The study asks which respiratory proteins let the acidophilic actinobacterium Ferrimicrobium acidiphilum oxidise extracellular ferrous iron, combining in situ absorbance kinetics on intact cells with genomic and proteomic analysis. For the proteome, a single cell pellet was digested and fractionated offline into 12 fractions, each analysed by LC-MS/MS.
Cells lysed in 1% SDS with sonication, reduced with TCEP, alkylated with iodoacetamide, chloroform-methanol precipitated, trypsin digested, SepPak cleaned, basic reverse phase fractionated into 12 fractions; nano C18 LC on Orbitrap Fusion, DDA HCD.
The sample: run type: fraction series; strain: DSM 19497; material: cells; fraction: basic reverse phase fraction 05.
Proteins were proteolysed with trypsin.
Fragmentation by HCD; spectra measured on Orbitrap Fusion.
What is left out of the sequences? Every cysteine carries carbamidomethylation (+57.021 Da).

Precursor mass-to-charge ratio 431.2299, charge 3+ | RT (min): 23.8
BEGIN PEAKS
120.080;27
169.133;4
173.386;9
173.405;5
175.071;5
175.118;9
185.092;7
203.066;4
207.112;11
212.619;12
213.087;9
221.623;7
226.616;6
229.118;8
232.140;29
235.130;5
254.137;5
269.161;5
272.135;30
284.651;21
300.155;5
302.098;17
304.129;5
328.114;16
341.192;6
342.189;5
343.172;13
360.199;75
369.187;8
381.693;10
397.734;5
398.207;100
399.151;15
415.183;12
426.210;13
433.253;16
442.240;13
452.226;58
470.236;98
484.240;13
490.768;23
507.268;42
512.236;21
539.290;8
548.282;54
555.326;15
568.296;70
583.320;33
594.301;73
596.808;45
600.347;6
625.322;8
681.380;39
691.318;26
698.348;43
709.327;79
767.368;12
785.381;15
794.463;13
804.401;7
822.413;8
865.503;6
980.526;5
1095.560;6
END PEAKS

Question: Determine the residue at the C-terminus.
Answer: Arginine, i.e. R.

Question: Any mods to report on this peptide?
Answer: Nope.

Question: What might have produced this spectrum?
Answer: VPDDALIHAQGR
Confidence: 99%

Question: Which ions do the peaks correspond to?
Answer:
398.207,y(11)^3+
360.199,y(3)
568.296,y(5)
548.282,y(10)^2+
596.808,y(11)^2+
681.380,y(6)
232.140,y(2)
490.768,y(9)^2+
284.651,y(5)^2+
512.236,PDDAL internal
302.098,DDA internal
433.253,y(8)^2+
328.114,PDD internal
399.151,PDDA internal
794.463,y(7)
343.172,y(3)-17
415.183,DDAL internal
175.118,y(1)
625.322,PDDALI internal
341.192,y(6)^2+
1095.560,y(10)
865.503,y(8)
397.734,y(7)^2+
342.189,y(3)-18
980.526,y(9)
300.155,DAL internal
169.133,a(2)
Looks chimeric with: RDPTLDSFQGR (3+, m/z 431.22): b(2) 272.135, b(3) 369.187, b(4) 470.236, y(4) 507.268, b(5) 583.320, y(5) 594.301, b(6) 698.348, y(6) 709.327, b(7) 785.381, y(7) 822.413